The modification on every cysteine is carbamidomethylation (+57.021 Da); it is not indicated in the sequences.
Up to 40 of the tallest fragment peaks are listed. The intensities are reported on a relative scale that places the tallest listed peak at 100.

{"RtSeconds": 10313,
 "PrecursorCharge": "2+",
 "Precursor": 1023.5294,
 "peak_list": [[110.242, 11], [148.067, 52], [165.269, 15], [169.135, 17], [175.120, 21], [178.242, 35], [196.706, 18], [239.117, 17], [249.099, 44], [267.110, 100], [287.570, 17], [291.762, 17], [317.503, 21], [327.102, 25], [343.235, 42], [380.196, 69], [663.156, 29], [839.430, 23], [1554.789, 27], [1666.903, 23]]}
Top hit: [+42.0106]-SHIISDVVNTVSDFFPVK (confidence 0.60); or none of these (confidence 0.40)
Measured neutral mass: 2045.044 Da
Fragment ions: 343.235: y3; 839.430: y7; 267.110: b2; 380.196: b3; 249.099: b2-H2O; 239.117: a2

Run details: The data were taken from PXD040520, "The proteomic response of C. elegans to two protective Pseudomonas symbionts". The sample was taken from Caenorhabditis elegans. Sample conditions: material: whole body; genotype: wild type; treatment: Pseudomonas lurida MYb11; time: 12 h post L4 (young adult); medium: peptone-free medium plates. Proteins were cut into peptides with trypsin. Acquisition details: instrument Orbitrap Fusion Lumos, fragmentation HCD.